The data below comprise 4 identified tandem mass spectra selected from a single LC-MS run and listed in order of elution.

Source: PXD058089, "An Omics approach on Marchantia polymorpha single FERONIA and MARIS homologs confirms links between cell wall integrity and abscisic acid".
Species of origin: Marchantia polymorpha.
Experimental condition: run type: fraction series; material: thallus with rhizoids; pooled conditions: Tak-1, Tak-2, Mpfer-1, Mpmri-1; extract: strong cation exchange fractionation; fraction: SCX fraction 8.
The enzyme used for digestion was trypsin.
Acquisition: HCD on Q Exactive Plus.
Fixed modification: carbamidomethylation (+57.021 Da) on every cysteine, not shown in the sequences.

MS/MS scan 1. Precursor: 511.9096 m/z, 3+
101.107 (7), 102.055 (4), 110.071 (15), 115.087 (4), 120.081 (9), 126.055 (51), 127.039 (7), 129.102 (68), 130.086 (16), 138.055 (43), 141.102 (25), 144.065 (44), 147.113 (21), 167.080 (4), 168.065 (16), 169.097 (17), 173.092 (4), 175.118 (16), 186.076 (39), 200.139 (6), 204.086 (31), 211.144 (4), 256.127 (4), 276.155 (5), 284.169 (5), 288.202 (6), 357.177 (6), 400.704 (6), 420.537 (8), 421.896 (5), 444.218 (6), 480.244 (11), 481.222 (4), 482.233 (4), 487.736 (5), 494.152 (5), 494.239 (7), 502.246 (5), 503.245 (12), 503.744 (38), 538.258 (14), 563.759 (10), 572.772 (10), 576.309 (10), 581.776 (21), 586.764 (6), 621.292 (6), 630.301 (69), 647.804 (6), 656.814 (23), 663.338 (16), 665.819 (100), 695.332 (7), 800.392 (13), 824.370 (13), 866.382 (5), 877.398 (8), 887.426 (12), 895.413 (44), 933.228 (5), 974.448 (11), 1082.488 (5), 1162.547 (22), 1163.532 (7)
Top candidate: APSTSSHSSSQVR with O-linked sugar of composition HexNAc1 (+203.079 Da) (unlocalised)
Conf.: fairly confident
Runners-up: none found
Peak identities: 665.819 (Y0++), 630.301 (y12++), 144.065 (HexNAc fragment oxonium), 138.055 (HexNAc fragment oxonium), 186.076 (HexNAc-H2O oxonium), 204.086 (HexNAc oxonium), 141.102 (a2+), 1162.547 (y11+), 581.776 (y11++), 169.097 (b2+), 168.065 (HexNAc-2H2O oxonium), 663.338 (y6+), 175.118 (y1+), 110.071 (immonium H), 538.258 (y10++), 800.392 (y7+), 887.426 (y8+), 974.448 (y9+), 576.309 (y5+), 572.772 (y11-H2O++), 420.537 (y12+++), 621.292 (y12-H2O++), 357.177 (b4+), 400.704 (y7++), 487.736 (y9++), 256.127 (b3+)

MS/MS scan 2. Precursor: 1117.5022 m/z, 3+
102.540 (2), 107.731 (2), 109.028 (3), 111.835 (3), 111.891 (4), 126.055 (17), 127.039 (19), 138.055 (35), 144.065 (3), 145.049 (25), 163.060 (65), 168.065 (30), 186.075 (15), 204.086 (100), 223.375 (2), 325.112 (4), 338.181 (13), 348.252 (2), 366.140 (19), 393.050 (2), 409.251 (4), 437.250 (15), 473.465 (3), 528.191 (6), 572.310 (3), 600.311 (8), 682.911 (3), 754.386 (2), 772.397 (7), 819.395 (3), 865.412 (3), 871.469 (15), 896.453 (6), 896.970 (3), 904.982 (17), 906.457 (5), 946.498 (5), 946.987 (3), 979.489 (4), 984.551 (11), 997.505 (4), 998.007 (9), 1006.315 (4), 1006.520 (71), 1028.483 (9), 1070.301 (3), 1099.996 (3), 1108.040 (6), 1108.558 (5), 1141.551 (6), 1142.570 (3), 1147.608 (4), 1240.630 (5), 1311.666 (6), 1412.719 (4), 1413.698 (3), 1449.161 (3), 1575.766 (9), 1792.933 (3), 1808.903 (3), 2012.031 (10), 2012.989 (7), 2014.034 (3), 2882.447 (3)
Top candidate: LSHVYTAVIYSN(HexNAc2Hex7)NTVK picked at isotope +1
Conf.: fairly confident
Runners-up: none found
Calculated mass: 3348.4754 Da
Share of listed intensity explained: 58%
Peak identities: 204.086 (HexNAc oxonium), 1006.520 (Y1++), 138.055 (HexNAc fragment oxonium), 168.065 (HexNAc-2H2O oxonium), 366.140 (HexHexNAc oxonium), 904.982 (Y0++), 871.469 (b8+), 186.075 (HexNAc-H2O oxonium), 437.250 (b4+), 338.181 (b3+), 984.551 (b9+), 2012.031 (Y1+), 600.311 (b5+), 772.397 (b7+), 1108.040 (Y2++), 528.191 (Hex2HexNAc oxonium), 409.251 (a4+), 1147.608 (b10+), 144.065 (HexNAc fragment oxonium), 754.386 (b7-H2O+)

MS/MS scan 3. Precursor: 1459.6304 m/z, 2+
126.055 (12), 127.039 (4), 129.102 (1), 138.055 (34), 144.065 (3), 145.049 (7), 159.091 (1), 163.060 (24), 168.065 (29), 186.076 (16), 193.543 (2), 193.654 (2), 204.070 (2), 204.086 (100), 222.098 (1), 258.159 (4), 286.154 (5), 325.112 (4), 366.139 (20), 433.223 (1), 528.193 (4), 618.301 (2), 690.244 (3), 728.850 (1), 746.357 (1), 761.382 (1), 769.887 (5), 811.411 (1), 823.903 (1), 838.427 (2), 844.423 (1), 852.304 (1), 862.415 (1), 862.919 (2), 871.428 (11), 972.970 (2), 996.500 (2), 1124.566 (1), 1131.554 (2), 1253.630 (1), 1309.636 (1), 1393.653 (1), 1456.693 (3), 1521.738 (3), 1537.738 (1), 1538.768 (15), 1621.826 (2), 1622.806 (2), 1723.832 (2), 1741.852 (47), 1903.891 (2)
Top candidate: WVFNAQSANLFN(HexNAc2Hex6)K picked at isotope +1
Conf.: fairly confident
Runners-up: none found
Calculated mass: 2916.2435 Da
Share of listed intensity explained: 76%
Peak identities: 204.086 (HexNAc oxonium), 1741.852 (Y1+), 138.055 (HexNAc fragment oxonium), 168.065 (HexNAc-2H2O oxonium), 366.139 (HexHexNAc oxonium), 186.076 (HexNAc-H2O oxonium), 1538.768 (Y0+), 871.428 (Y1++), 769.887 (Y0++), 286.154 (b2+), 258.159 (a2+), 528.193 (Hex2HexNAc oxonium), 144.065 (HexNAc fragment oxonium), 972.970 (Y2++), 618.301 (b5+), 1131.554 (b10+), 746.357 (b6+), 129.102 (y1-H2O+), 433.223 (b3+), 1253.630 (y11+), 159.091 (immonium W)

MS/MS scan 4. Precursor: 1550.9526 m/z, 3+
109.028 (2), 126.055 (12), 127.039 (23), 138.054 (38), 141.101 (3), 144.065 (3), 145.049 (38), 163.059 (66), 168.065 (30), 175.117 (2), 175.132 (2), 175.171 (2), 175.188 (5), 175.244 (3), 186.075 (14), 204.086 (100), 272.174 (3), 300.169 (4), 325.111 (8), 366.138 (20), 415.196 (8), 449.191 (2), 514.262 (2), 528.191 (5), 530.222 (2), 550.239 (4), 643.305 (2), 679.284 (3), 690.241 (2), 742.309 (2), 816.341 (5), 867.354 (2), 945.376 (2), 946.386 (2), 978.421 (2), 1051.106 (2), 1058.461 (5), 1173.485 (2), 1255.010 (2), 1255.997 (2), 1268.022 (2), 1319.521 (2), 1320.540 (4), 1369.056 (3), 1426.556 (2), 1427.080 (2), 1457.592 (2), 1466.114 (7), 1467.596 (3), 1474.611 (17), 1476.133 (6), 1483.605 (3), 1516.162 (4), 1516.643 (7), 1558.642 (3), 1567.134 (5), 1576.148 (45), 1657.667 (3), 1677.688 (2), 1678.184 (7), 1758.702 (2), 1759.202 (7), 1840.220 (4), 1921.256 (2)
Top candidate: IWDVEWNN(HexNAc2Hex8)GTSYYFDLEHETCNR
Conf.: fairly confident
Runners-up: none found
Calculated mass: 4649.8321 Da
Share of listed intensity explained: 59%
Peak identities: 204.086 (HexNAc oxonium), 1576.148 (Y1++), 138.054 (HexNAc fragment oxonium), 168.065 (HexNAc-2H2O oxonium), 366.138 (HexHexNAc oxonium), 1474.611 (Y0++), 186.075 (HexNAc-H2O oxonium), 415.196 (b3+), 1678.184 (Y2++ M+1), 1058.461 (y8+), 816.341 (y6+), 528.191 (Hex2HexNAc oxonium), 300.169 (b2+), 550.239 (y4+), 1320.540 (y10+), 272.174 (a2+), 144.065 (HexNAc fragment oxonium), 679.284 (y5+), 1483.605 (y11+), 1677.688 (Y2++), 946.386 (y15++), 643.305 (b5+), 867.354 (y13++), 742.309 (y11++), 945.376 (y7+), 1173.485 (y9+), 514.262 (b4+), 175.117 (y1+), 530.222 (int WDVE), 1051.106 (Y1+++), 449.191 (y3+)